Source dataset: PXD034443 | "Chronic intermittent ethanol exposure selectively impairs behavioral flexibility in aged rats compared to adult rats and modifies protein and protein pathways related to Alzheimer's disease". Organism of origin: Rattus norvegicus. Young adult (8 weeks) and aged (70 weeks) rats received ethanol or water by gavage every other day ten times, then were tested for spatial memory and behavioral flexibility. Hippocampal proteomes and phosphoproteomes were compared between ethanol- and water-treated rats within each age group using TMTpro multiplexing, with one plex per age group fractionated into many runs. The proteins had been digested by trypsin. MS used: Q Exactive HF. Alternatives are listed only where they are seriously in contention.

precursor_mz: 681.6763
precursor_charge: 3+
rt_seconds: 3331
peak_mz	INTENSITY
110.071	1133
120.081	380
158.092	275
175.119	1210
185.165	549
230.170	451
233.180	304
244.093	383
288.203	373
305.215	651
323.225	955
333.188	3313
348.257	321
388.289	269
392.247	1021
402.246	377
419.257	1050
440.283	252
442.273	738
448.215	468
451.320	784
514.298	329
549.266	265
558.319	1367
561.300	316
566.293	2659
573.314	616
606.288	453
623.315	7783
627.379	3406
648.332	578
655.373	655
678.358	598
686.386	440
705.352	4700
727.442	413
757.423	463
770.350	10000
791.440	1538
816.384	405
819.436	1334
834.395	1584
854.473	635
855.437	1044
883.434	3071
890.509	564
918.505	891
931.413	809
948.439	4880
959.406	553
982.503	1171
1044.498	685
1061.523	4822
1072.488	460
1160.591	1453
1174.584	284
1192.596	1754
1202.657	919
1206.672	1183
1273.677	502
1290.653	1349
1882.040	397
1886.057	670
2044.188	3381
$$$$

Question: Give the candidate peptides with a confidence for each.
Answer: [TMTpro]-NM[Oxidation]GM[Oxidation]IVINEGSLDGTR - 0.99

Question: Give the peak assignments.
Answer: 158.092 (y1-NH3) | 175.119 (y1) | 244.093 (internal NE) | 305.215 (intact tag) | 333.188 (y3) | 419.257 (b1) | 440.283 (internal IVIN) | 448.215 (y4) | 549.266 (b2-NH3) | 561.300 (y5) | 566.293 (b2) | 606.288 (b3-NH3) | 623.315 (b3) | 648.332 (y6) | 705.352 (y7) | 770.350 (b4) | 816.384 (y8-H2O) | 819.436 (b5-CH4SO) | 834.395 (y8) | 855.437 (a5) | 883.434 (b5) | 918.505 (b6-CH4SO) | 931.413 (y9-NH3) | 948.439 (y9) | 982.503 (b6) | 1044.498 (y10-NH3) | 1061.523 (y10) | 1160.591 (y11) | 1192.596 (b8-NH3) | 1273.677 (y12)

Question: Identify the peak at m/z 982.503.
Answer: What appears at m/z 982.503 is b6, namely the first 6 residues (NMGMIV), charge 1+.